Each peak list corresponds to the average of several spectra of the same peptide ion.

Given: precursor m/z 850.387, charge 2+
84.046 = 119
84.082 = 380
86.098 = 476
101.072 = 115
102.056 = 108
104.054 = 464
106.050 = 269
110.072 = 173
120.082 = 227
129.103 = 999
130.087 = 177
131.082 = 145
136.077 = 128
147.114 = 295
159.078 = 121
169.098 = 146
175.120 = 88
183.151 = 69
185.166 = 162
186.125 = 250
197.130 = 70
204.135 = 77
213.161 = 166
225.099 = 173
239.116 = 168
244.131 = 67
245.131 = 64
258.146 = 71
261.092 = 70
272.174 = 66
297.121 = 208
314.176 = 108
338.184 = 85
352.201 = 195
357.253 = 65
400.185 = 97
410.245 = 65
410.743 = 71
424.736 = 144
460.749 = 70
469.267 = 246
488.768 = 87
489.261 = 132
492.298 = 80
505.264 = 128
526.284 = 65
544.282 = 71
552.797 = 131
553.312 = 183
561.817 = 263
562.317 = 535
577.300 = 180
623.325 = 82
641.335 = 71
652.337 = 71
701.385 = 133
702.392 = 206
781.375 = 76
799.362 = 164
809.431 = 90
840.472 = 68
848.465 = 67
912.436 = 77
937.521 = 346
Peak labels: 147.114: y1, 505.264: y5, 652.337: y6, 781.375: y7, 912.436: y8, 186.125: b2, 314.176: b3, 641.335: b6, 129.103: y1-H2O, 130.087: y1-NH3, 169.098: b2-NH3, 623.325: b6-H2O, 84.046: imm(E-H2O), 84.082: imm(K-NH3), 101.072: imm(Q), 102.056: imm(E), 104.054: imm(M), 120.082: imm(F)
Suggested sequence: KGQPETM[Oxidation]MEFEAGTK (prob. 0.75) / KGQPETMM[Oxidation]EFEAGTK (prob. 0.20)
The fragments leave the site open.

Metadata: The sample was taken from Escherichia coli. The peptide ions were fragmented by HCD.